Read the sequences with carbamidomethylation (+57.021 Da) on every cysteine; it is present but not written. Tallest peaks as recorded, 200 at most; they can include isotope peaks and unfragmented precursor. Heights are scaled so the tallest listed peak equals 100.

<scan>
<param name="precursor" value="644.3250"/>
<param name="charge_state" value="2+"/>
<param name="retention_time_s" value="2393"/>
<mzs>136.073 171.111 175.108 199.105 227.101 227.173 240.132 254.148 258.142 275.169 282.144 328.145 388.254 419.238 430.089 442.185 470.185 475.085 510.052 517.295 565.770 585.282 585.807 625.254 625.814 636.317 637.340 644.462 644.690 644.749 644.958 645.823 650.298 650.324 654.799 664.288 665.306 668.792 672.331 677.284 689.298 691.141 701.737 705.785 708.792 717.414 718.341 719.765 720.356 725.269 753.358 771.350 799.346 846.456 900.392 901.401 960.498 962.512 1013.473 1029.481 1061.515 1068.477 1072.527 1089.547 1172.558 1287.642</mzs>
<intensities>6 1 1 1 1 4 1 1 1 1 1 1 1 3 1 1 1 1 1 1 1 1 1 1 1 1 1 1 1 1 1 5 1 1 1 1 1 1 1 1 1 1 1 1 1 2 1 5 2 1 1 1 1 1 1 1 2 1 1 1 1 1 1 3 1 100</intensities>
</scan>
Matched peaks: y2 +QK (275.17) | y3 +I (388.25) | y4 +E (517.30) | y6 +SI (717.41) | y7 +E (846.46) | y8 +N (960.50) | y9 +E (1089.55) | b2 +TP (199.11) | b3 +E (328.15) | b4 +N (442.19) | b7 +ESI (771.35) | b8 +E (900.39) | b9 +I (1013.47) | y2-NH3 (258.14) | y9-NH3 (1072.53) | y10-NH3^2 (585.28) | a2 (171.11) | parent (1287.64) | b8 M+1 (901.40)
Possible peptides:
- TPENESIEIQK 0.90
Precursor mass error: +0.0 ppm
Explained intensity: 69%
Bonds covered: 7 of 10

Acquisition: Derived from Cuniculiplasma divulgatum. The study asks how the acidophilic archaeon Cuniculiplasma divulgatum responds to a short cold shock. Triplicate exponential cultures grown at 37 °C were split; one half was placed at 0 °C for 3 h while the other half stayed at 37 °C, and intracellular proteomes were compared by label-free quantification. Conditions of this sample: strain: S5 (JCM 30642T); material: cells; medium: modified DSMZ medium 88. Enzyme: trypsin.